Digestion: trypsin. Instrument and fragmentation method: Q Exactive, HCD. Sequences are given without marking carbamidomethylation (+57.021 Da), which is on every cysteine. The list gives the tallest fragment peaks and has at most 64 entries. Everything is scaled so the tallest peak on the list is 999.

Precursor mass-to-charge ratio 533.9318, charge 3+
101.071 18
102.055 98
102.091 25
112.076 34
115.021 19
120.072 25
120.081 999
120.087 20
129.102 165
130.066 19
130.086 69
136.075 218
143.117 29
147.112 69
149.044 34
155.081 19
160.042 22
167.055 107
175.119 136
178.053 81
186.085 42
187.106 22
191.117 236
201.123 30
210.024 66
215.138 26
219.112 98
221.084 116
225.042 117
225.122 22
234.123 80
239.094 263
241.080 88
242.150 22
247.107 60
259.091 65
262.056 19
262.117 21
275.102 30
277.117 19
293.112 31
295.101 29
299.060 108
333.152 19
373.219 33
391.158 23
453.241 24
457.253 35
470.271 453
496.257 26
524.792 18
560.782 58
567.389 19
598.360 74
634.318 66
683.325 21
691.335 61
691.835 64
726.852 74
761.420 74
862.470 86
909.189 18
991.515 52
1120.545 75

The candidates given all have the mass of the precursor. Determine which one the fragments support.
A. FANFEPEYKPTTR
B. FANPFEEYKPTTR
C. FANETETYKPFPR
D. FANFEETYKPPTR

Best fit: D
b and y ions matched in the spectrum: 10 for A, 6 for B, 6 for C and 15 for D.

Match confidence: 0.99
Peak annotations: y1+ 175.119, y3+ 373.219, y4+ 470.271, y5+ 598.360, y6+ 761.420, y7+ 862.470, y8+ 991.515, y8++ 496.257, y9+ 1120.545, y9++ 560.782, y10++ 634.318, y11++ 691.335, y12++ 726.852, b2+ 219.112, b3+ 333.152, y4-NH3+ 453.241, a2+ 191.117, internal-AN 186.085, internal-NF-CO 234.123, internal-EE-H2O 241.080, internal-EE 259.091, internal-NF 262.117, internal-FE 277.117, internal-NFE 391.158, E immonium 102.055, F immonium 120.081, Y immonium 136.075, y11++ isotope 691.835